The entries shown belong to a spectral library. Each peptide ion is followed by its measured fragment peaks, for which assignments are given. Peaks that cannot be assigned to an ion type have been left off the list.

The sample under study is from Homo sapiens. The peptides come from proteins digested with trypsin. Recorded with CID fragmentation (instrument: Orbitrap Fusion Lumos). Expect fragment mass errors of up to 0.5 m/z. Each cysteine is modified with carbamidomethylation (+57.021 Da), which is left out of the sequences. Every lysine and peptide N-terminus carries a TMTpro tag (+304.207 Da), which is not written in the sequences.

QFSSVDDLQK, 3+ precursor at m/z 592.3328
290.23 <15> [y_2^2]
451.34 <69> [y_1]
452.27 <6> [y_1 isotope]
542.28 <52> [b_7^2]
579.38 <100> [y_2]
586.25 <45> [parent-H2O^3]
1083.52 <32> [b_7]
1084.67 <6> [b_7 isotope]
1196.67 <11> [b_8]
Probability: 0.99